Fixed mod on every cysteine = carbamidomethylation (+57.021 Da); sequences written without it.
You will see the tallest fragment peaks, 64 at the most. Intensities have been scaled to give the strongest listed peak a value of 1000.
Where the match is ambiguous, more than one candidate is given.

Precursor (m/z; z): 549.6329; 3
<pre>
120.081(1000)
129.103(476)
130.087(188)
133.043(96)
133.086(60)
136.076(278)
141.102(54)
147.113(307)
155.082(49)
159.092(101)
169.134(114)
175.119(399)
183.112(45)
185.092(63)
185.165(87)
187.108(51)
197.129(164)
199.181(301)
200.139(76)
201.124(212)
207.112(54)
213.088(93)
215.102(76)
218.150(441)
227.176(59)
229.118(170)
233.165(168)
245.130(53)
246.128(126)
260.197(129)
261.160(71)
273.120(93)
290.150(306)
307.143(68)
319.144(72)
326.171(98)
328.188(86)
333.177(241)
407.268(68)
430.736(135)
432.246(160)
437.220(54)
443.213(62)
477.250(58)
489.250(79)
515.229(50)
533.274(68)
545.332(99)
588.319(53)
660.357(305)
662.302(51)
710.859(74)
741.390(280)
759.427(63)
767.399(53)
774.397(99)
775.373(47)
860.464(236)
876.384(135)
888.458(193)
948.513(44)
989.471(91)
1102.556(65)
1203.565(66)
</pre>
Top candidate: LIDRENFVDIVDAK - very strong
Mods: none | Elemental formula: C73H119N19O24 | Explained intensity: 57% | Cleavages seen: 10 of 13 | Taxon: Homo sapiens | Neutral mass: 1645.877 Da | Stretches of unproven order: D3-N6
Identified fragments: imm F 120.081, y1-H2O+ 129.103, y2+ 218.150, y1+ 147.113, y6+ 660.357, a2+ 199.181, b6+ 741.390, y3+ 333.177, a7+ 860.464, y2-NH3+ 201.124, b7+ 888.458, y1-NH3+ 130.087, int. ID 229.118, y4+ 432.246, y5+ 545.332, int. VDI 328.188, y2-H2O+ 200.139, int. VD 215.102, y12++ 710.859, b9+ 1102.556, y7+ 759.427, int. DIVD 443.213, b2+ 227.176, y13++ 767.399, int. VD-CO 187.108

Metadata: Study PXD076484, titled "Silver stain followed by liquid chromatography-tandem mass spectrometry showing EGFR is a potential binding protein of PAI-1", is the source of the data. The sample was prepared from Homo sapiens. Experimental condition: strain: Panc-1; material: pancreatic ductal adenocarcinoma cells; treatment: pull-down with bait Flag-PAI-1; extract: anti-Flag immunoprecipitate. Protein digestion was performed with trypsin. Acquisition: HCD on Q Exactive Plus.